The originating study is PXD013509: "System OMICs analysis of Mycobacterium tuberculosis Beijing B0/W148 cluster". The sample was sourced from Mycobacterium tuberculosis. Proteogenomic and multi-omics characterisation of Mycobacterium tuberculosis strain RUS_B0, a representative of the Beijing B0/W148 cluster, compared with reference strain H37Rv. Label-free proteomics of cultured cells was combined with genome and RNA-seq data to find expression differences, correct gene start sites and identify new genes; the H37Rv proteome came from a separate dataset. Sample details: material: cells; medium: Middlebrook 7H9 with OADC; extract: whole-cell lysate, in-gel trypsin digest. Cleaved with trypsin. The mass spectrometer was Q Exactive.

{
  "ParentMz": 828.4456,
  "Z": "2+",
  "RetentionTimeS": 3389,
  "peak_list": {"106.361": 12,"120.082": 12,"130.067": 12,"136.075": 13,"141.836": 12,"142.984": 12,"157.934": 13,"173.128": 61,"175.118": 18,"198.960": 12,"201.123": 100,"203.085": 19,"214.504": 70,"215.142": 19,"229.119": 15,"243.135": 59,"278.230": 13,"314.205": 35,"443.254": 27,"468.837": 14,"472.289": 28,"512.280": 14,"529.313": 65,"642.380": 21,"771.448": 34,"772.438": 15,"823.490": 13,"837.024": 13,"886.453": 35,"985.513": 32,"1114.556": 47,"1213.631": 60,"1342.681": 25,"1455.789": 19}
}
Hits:
#1 TVIEVEVDEIGPSLR - 99%
Theoretical neutral mass: 1654.8778 Da | Explained intensity: 69% | Species: Mycobacterium tuberculosis | Stretches of unproven order: T1-V2, E9-I10, P12-L14
Identified fragments:
b2	201.123
y5	529.313
a2	173.128
y11	1213.631
int IE	243.135
y10	1114.556
b3	314.205
y8	886.453
y7	771.448
y9	985.513
y4	472.289
b4	443.254
y12	1342.681
y13	1455.789
y1	175.118
int EV	229.119
y5-NH3	512.280